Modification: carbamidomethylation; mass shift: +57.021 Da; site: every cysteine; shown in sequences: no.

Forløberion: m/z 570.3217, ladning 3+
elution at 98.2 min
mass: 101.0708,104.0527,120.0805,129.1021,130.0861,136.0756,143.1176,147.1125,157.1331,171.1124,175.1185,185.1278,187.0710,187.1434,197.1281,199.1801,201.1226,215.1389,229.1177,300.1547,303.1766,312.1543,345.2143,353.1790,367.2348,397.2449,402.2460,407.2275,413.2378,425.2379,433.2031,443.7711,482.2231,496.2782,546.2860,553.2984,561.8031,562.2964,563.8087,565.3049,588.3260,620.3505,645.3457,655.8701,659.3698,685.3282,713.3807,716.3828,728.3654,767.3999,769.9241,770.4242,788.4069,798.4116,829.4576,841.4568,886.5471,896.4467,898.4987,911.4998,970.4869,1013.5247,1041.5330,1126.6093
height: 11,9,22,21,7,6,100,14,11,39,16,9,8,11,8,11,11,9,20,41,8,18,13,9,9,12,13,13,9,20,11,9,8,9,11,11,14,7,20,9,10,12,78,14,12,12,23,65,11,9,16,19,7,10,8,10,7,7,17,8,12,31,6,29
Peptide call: GIIDAILDGS(-18.01)IDKAPTK (0.75); alternatively GIIDAILD(-18.01)GSIDKAPTK (0.10)
The doubt is over which residue is modified.
Neutral mass: 1707.943 Da
Identified fragments (first sequence):
129.1021 → y1-H2O
130.0861 → y1-NH3
143.1176 → a2
147.1125 → y1
171.1124 → b2
300.1547 → int. IDA
345.2143 → y3
413.2378 → int. IIDA
563.8087 → y11++
620.3505 → y12++
655.8701 → y13++
659.3698 → y6
713.3807 → y14++
769.9241 → y15++
770.4242 → y15++ M+1
898.4987 → y9
1013.5247 → y10
1126.6093 → y11

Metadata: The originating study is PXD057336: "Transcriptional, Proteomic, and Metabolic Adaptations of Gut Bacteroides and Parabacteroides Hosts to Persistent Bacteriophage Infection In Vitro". The digestion used trypsin. Setup: Orbitrap Exploris 480, HCD.